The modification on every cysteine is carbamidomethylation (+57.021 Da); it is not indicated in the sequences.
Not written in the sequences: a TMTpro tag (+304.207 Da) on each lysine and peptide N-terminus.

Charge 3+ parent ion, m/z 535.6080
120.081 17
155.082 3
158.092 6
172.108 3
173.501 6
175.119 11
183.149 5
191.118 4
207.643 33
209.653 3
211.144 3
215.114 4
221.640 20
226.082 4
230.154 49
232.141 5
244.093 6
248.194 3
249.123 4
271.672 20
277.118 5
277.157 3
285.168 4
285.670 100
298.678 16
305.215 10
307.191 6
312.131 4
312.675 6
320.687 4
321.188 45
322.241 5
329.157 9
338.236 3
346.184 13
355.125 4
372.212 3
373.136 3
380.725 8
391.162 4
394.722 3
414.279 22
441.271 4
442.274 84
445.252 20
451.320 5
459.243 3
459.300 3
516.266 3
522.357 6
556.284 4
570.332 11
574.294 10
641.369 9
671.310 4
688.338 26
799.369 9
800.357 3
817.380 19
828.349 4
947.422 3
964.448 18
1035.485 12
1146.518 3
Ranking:
* HQAFENEVNGR 99%
Molecular formula: C62[13C]7H106N20[15N]2O22; Bond coverage: 10 of 10; Protein match: Spectrin alpha chain, erythrocytic 1 (Spta1, D4A678); Position in protein: 1539-1549; Protein's organism: Rattus norvegicus; Observed mass: 1603.802 Da; Order not fixed by the main ion series: none
Fragment assignments:
b2^2+ 285.670
b1 442.274
b3^2+ 321.188
y6 688.338
a1 414.279
b1^2+ 221.640
y4 445.252
y7 817.380
y8 964.448
immonium F 120.081
y3 346.184
y9 1035.485
y1 175.119
b2 570.332
y5 574.294
whole tag 305.215
y3-NH3 329.157
b3 641.369
y7-H2O 799.369
internal EN 244.093
b3-NH3^2+ 312.675
y1-NH3 158.092
internal FE 277.118
y2 232.141
y6-NH3 671.310
internal FEN 391.162
internal EN-H2O 226.082
internal ENE-H2O 355.125
internal FE-CO 249.123
y2-NH3 215.114
y5-H2O 556.284
y7-NH3 800.357
b4^2+ 394.722
y8-NH3 947.422
internal ENE 373.136
b2-NH3^2+ 277.157
b5^2+ 459.243
b6^2+ 516.266
y10-NH3 1146.518

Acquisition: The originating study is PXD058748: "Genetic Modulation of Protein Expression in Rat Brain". The sample was obtained from Rattus norvegicus. Recorded for this sample: material: whole brain. Enzymatic digestion was performed using trypsin. Instrument: Orbitrap Fusion; fragmentation: HCD.